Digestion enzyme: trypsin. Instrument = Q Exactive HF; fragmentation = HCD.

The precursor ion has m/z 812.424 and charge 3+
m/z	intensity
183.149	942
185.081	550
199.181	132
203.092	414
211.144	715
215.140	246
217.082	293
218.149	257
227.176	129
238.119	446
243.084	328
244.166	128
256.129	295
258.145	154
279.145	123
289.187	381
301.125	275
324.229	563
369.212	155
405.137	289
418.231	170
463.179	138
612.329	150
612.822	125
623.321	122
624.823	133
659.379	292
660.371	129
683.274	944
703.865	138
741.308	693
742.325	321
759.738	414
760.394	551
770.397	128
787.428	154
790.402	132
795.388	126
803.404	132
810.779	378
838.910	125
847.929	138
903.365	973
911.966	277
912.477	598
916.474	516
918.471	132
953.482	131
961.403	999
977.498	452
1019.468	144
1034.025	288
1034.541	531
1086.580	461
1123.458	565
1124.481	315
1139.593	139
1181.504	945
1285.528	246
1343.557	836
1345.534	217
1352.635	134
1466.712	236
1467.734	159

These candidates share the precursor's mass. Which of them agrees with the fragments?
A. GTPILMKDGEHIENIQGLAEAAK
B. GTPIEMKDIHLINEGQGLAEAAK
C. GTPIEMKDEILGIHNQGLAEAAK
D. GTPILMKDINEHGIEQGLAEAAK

GTPILMKDINEHGIEQGLAEAAK (D).

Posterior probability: 0.99
Peak annotations:
324.229 int. PIL
760.394 b14^2+
916.474 y9
1086.580 y11
977.498 y18^2+
238.119 b3-H2O
759.738 y21^3+
289.187 y3
256.129 b3
659.379 y7
1034.025 y19^2+
911.966 y17^2+
218.149 y2
1466.712 y14
418.231 y4
369.212 b4
787.428 y8
612.329 y12^2+
847.929 y16^2+
703.865 b13^2+
790.402 y15^2+
770.397 y8-NH3
838.910 y16-H2O^2+